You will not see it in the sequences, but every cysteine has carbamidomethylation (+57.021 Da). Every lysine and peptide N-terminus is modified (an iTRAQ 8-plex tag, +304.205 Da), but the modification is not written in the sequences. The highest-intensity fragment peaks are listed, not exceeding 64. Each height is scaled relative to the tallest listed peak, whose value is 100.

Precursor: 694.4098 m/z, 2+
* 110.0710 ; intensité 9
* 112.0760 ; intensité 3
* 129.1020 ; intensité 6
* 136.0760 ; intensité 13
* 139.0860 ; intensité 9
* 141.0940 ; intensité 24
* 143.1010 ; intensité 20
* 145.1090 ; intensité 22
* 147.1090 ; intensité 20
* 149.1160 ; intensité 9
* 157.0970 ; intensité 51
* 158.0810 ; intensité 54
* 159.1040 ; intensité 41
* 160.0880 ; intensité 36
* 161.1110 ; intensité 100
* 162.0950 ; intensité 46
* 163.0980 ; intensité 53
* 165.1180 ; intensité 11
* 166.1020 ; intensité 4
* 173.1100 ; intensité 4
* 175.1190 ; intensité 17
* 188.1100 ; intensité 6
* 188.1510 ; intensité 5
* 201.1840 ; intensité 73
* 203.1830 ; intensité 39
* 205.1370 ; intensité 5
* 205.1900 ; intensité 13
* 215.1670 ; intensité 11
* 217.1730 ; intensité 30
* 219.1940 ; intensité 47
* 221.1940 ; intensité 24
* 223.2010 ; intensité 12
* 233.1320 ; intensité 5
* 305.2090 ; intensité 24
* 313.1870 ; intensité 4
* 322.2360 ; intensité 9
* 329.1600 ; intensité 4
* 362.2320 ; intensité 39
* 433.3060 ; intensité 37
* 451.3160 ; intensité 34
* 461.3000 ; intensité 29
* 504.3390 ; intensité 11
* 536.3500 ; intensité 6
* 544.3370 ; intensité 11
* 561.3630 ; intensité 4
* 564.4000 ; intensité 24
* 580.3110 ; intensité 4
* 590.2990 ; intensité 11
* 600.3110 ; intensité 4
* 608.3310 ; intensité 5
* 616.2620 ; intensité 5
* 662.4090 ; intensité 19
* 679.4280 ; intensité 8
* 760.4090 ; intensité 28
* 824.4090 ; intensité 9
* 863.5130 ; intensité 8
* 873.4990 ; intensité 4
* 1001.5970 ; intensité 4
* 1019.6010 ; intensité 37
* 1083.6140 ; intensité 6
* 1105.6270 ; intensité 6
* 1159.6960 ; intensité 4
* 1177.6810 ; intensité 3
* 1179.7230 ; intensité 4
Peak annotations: y(1) +K 451.3160, y(2) +L 564.4000, y(3) +N[Deamidated] 679.4280, b(1) +G 362.2320, b(2) +V 461.3000, b(3) +M[Oxidation] 608.3310, b(5) +TN[Deamidated] 824.4090, y(5)-CH4SO 863.5130, b(3)-CH4SO 544.3370, b(5)-CH4SO 760.4090, b(6)-CH4SO 873.4990, a(2) 433.3060, precursor-CH4SO^2+ 662.4090, intact tag 305.2090
Call: GVM[Oxidation]TN[Deamidated]LK
Certainty: 0.98
Mods: oxidation on M3 and deamidation on N5; Theoretical neutral mass: 1386.8002 Da; Precursor mass error: +3.5 ppm; Matched intensity: 23%; Cleavages seen: 6 of 6; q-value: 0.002; Observed mass: 1386.805 Da; Order taken from the database: none

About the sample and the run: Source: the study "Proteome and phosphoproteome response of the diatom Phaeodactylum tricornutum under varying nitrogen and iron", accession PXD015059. Organism of origin: Phaeodactylum tricornutum. Sample conditions: material: cells. The digestion used trypsin. The instrument in this experiment was LTQ Orbitrap Velos.